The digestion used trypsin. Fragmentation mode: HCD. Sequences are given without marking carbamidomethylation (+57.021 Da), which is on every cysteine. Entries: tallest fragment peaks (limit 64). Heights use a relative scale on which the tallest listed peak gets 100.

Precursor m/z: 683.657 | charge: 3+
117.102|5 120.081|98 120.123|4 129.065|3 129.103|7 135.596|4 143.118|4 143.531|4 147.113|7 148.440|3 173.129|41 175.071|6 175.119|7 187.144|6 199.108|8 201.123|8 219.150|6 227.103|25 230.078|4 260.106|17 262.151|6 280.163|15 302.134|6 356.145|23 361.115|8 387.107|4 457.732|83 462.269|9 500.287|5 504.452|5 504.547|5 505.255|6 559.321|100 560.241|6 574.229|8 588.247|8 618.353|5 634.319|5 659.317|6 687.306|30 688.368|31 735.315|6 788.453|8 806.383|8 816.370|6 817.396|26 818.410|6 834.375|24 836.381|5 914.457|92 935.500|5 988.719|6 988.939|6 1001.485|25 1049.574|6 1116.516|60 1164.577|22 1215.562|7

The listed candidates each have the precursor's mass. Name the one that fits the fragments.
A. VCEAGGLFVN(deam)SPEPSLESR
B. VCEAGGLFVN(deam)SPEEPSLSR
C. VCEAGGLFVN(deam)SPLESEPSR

(B)
For the b and y ions, the match counts are 13 for A, 16 for B and 12 for C.

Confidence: 99%
Interpreted peaks:
120.081 immonium F
129.065 int AG
173.129 int SL-CO
175.119 y1
199.108 int PE-CO
201.123 int SL
227.103 int PE
260.106 b2
262.151 y2
280.163 y5++
302.134 int VN(deam)S
356.145 int PEE
361.115 int CEA
457.732 y8++
462.269 y4
559.321 y5
574.229 b6
659.317 a7
687.306 b7
688.368 y6
806.383 a8
816.370 b8-H2O
817.396 y7
834.375 b8
914.457 y8
1001.485 y9
1116.516 y10
1215.562 y11